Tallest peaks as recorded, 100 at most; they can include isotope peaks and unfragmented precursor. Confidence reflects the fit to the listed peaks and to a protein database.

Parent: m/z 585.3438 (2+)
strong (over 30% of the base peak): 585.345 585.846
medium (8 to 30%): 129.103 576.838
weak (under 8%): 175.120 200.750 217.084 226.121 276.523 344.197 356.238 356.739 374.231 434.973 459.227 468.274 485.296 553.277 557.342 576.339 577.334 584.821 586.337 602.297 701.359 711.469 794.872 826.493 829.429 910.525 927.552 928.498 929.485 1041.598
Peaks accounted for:
m/z 175.120: y(1)
m/z 485.296: y(4)
m/z 711.469: y(6)
m/z 356.238: y(6)++
m/z 826.493: y(7)
m/z 927.552: y(8)
m/z 344.197: b(3)
m/z 459.227: b(4)
m/z 468.274: y(4)-NH3
m/z 910.525: y(8)-NH3
m/z 226.121: b(2)-NH3
m/z 576.339: parent-H2O++
m/z 576.838: parent-NH3++
m/z 585.345: parent++
m/z 217.084: int. TD
m/z 356.739: y(6)++ iso1
m/z 585.846: parent++ iso1
Potential peptides:
#1 NKTDLLPGRR - secure
PTMs: none | Formula: C49H88N18O15 | Precursor mass error: +4.6 ppm | Cleavages seen: 5 of 9 | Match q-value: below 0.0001 | Order not fixed by the main ion series: N1-K2, P7-R9

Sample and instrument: Species: Acididesulfobacillus acetoxydans. The digestion used trypsin. Mass spectrometer Orbitrap Exploris 480, fragmentation HCD.